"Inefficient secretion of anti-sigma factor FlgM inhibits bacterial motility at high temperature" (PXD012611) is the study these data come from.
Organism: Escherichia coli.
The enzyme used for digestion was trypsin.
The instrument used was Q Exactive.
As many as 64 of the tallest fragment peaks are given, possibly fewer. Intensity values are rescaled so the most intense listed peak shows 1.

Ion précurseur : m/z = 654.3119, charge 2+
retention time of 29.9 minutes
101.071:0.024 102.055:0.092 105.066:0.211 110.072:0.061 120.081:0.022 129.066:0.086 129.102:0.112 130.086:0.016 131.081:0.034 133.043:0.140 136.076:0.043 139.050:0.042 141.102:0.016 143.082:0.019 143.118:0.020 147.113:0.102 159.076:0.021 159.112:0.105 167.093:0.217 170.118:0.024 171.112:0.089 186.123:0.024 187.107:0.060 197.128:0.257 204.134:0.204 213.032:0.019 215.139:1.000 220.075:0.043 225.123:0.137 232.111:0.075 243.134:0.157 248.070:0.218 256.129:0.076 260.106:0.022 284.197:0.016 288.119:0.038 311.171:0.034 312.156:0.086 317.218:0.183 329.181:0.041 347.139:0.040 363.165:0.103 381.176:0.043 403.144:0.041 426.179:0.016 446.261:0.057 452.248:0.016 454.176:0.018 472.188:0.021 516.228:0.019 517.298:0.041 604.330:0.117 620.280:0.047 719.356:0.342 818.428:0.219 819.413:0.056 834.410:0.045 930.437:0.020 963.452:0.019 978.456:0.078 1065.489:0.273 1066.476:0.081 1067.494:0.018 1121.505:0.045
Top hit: EISC[Carbamidomethyl]VDSAELGK 0.99
Modified residues: carbamidomethylation on C4
Monoisotopic mass: 1306.6075 Da
Precursor error: +1.3 ppm
Cleavages seen: 10 of 11
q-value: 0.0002
Protein: Phosphoglucosamine mutase (glmM, Q8X9L2)
Location: 136-147
Neutral mass: 1306.609 Da
Residues whose order the peaks leave open: E1-I2
Assigned peaks: a1 (102.055) | y1-18 (129.102) | y1-17 (130.086) | int SA-28 (131.081) | immonium C(cam) (133.043) | int LG-28 (143.118) | y1 (147.113) | int SA (159.076) | int LG (171.112) | y2-18 (186.123) | y2-17 (187.107) | y2 (204.134) | a2 (215.139) | int SC[Carbamidomethyl]-28 (220.075) | b2-18 (225.123) | int C[Carbamidomethyl]V-28 (232.111) | b2 (243.134) | int SC[Carbamidomethyl] (248.070) | int C[Carbamidomethyl]V (260.106) | int SAE (288.119) | b3-18 (312.156) | y3 (317.218) | int SC[Carbamidomethyl]V (347.139) | int DSAE (403.144) | y4 (446.261) | b4-18 (472.188) | y5 (517.298) | y6 (604.330) | y7 (719.356) | y8 (818.428) | y9 (978.456) | y10 (1065.489)